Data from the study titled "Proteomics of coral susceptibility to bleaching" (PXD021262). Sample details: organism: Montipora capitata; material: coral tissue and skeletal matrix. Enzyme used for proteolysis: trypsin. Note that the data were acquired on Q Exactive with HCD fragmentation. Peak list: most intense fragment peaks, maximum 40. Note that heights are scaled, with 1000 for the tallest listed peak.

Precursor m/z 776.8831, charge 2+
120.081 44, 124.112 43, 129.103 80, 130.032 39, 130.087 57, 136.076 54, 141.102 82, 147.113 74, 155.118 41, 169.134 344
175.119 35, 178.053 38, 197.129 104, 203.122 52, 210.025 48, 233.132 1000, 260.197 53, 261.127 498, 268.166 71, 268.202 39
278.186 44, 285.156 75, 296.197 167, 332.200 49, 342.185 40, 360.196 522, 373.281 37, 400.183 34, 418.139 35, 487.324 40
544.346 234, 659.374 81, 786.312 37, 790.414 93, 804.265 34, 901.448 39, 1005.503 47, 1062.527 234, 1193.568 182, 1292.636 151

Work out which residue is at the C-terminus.
Lysine (K)

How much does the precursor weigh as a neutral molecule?
Taking the proton mass 1.00728 off the m/z and then multiplying by 2 gives 1551.752 Da.

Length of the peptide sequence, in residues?
It contains 14 residues.

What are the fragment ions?
147.113,y1 +K
260.197,y2 +L
373.281,y3 +L
487.324,y4 +N
544.346,y5 +G
659.374,y6 +D
790.414,y7 +M
1005.503,y9 +SQ
1062.527,y10 +G
1193.568,y11 +M
1292.636,y12 +V
261.127,b2 +M(+15.99)I
360.196,b3 +V
129.103,y1-H2O
130.087,y1-NH3
901.448,y8-NH3
197.129,b2-CH4SO
296.197,b3-CH4SO
342.185,b3-H2O
233.132,a2
332.200,a3
285.156,internal GNL
400.183,internal DGNL
418.139,internal MDGN

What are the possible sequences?
1. M(+15.99)IVMGSQMDGNLLK	very strong

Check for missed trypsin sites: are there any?
No missed cleavages.

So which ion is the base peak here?
The peak at m/z 233.132 belongs to a2, i.e. the first 2 residues (MI), charge 1+, minus CO.

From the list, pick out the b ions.
b2 and b3.

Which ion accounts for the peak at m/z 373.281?
Ion: y3. m/z: 373.281. Corresponds to the last 3 residues (LLK), charge 1+.